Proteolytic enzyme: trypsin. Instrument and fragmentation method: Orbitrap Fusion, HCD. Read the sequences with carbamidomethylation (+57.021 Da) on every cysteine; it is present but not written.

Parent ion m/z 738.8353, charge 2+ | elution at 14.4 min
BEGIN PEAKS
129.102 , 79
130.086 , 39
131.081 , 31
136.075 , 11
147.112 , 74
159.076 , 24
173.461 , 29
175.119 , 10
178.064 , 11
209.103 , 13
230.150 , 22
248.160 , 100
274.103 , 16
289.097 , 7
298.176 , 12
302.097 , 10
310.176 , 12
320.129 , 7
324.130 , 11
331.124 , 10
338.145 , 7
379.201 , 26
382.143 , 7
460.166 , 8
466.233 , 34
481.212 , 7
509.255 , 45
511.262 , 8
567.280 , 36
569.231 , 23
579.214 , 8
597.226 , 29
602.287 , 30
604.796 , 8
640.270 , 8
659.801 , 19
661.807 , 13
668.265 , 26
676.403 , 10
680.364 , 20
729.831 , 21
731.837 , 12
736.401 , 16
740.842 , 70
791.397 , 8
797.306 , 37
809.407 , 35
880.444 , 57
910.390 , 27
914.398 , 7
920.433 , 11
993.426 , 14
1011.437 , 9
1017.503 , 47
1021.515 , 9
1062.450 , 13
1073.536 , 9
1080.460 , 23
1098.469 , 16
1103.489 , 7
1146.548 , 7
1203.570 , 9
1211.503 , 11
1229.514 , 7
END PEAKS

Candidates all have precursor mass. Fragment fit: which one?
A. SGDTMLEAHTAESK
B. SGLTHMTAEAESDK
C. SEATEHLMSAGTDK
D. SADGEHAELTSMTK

(D)

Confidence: very high, 99%
Matched peaks: y1-H2O 129.10 | y1-NH3 130.09 | a2 131.08 | y1 147.11 | b2 159.08 | internal-HA 209.10 | y2-H2O 230.15 | y2 248.16 | b3 274.10 | internal-DGE 302.10 | internal-TSM 320.13 | internal-GEH 324.13 | b4 331.12 | internal-EHA 338.15 | y3 379.20 | b5 460.17 | y4 466.23 | y9 2+ 509.26 | y5 567.28 | a6 569.23 | b6-H2O 579.21 | b6 597.23 | y11 2+ 602.29 | a7 640.27 | y12 2+ 659.80 | b7 668.27 | y6 680.36 | precursor-H2O 2+ 729.83 | y7-H2O 791.40 | b8 797.31 | y7 809.41 | y8 880.44 | b9 910.39 | b10-H2O 993.43 | b10 1011.44 | y9 1017.50 | b11-H2O 1080.46 | b11 1098.47 | y10 1146.55 | y11 1203.57 | b12-H2O 1211.50 | b12 1229.51